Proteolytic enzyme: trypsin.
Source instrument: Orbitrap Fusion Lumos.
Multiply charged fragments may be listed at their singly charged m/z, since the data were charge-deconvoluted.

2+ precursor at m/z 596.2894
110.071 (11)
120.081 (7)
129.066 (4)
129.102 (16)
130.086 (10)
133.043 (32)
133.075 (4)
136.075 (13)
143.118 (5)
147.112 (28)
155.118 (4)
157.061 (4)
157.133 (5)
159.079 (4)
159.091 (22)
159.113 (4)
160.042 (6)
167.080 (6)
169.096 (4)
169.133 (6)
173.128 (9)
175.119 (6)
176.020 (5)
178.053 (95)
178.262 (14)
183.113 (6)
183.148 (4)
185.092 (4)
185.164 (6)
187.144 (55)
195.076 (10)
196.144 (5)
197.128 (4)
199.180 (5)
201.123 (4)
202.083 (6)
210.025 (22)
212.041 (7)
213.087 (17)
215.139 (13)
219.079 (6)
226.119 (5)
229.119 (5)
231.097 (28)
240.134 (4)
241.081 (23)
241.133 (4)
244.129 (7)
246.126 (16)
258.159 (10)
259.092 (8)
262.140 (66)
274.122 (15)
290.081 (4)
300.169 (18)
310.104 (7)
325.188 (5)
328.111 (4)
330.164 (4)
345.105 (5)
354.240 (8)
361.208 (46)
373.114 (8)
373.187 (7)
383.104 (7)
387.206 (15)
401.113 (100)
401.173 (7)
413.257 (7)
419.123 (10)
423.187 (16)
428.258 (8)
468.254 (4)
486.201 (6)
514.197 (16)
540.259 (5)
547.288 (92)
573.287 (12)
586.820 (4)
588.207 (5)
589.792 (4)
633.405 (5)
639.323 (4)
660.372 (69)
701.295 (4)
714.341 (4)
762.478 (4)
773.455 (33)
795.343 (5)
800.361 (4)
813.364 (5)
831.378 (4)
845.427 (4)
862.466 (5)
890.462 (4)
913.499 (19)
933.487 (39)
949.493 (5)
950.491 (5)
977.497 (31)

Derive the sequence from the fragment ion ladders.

From precursor m/z 596.2894 and charge 2+, the neutral mass comes to 1190.564 Da.

Stepping through the y ions from the C-terminus, beginning from water plus a proton (19.018):
y1 147.112: +128.094 = K
y2 262.140: +115.028 = D
y3 361.208: +99.068 = V
y4 547.288: +186.080 = W
y5 660.372: +113.084 = L/I
y6 773.455: +113.083 = L/I
y7 933.487: +160.032 = C(+57.02)
Step from the final y ion to the whole peptide (MH+): 258.08 = a gap consistent with E + E

We read the b series from the N-terminus, starting from a proton (1.007):
b2 259.092: +258.085 = a gap consistent with E + E
b3 419.123: +160.031 = C(+57.02)
b(n) 831.378: +412.255 = a gap that this step does not resolve
Last b ion to MH+ minus water: 342.18 = possibly R + W

These singly charged ions give only part of the sequence: [258.085]C(cam)LLWVDK. L stands for leucine or isoleucine, which have the same mass.

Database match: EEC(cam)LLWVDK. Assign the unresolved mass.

EE weighs 258.085, for the gap of 258.085.
The whole peptide comes to 1190.564 Da, against 1190.564 measured.

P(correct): 99%
Peak annotations: 401.113 (b3-H2O); 547.288 (y4); 660.372 (y5); 262.140 (y2); 361.208 (y3); 933.487 (y7); 773.455 (y6); 133.043 (immonium C(cam)); 147.112 (y1); 231.097 (a2); 241.081 (b2-H2O); 159.091 (immonium W); 300.169 (int LW); 514.197 (b4-H2O); 246.126 (int C(cam)L-CO); 129.102 (y1-H2O); 274.122 (int C(cam)L); 387.206 (int C(cam)LL); 573.287 (int C(cam)LLW); 130.086 (y1-NH3); 419.123 (b3); 259.092 (b2); 413.257 (int LLW); 244.129 (y2-H2O); 813.364 (b6-H2O); 831.378 (b6); 290.081 (int EC(cam))